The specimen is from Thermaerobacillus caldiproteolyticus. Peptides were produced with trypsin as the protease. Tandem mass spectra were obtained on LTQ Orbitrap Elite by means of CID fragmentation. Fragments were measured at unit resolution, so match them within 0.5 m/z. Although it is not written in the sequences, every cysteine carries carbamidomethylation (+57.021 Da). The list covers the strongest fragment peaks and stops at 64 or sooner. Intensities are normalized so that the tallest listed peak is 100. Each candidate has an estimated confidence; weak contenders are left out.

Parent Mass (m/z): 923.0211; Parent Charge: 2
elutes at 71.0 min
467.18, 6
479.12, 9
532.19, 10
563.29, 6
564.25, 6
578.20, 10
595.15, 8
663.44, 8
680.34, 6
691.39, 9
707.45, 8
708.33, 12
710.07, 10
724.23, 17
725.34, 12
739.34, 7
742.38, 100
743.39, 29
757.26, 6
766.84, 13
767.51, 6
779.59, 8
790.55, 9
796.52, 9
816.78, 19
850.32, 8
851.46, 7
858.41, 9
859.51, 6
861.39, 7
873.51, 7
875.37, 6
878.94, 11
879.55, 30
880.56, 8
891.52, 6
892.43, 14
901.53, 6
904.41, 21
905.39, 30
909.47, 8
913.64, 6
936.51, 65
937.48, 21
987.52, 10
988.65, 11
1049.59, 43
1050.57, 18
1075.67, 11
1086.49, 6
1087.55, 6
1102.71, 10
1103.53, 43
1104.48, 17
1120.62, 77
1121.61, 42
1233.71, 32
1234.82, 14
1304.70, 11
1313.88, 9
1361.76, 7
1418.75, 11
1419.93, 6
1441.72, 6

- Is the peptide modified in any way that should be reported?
  No, nothing to report.

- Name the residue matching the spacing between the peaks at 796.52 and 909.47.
  The spacing comes out at 112.95. That corresponds to leucine or isoleucine (L/I), residue mass 113.08.

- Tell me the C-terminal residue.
  That is lysine (K).

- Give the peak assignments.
  - y8, 742.38
- y12, 1120.62
- y10, 936.51
- b12, 1103.53
- y11, 1049.59
- y12 iso1, 1121.61
- y13, 1233.71
- y9, 879.55
- y8 iso1, 743.39
- y10 iso1, 937.48
- y11 iso1, 1050.57
- b12 iso1, 1104.48
- b10-NH3, 892.43
- y13 iso1, 1234.82
- y17^2, 766.84
- b8-NH3, 708.33
- y14, 1304.70
- y16, 1418.75
- y6, 532.19
- y16^2, 710.07
- b9, 796.52
- b7-NH3, 595.15
- y9 iso1, 880.56
- b10, 909.47
- b8-H2O, 707.45
- y15, 1361.76
- y19^2, 873.51
- y9-H2O, 861.39
- b5-NH3, 467.18
- b10-H2O, 891.52
- b16, 1441.72
- b12-NH3, 1086.49
- y16 iso1, 1419.93

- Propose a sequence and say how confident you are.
  VNVNGGAIALGHPLGATGVK, 99%

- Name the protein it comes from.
  Acetyl-CoA C-acetyltransferase (HNR31_003268, A0A7V9Z9J3), residues 327 to 346.

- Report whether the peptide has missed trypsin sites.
  No, none.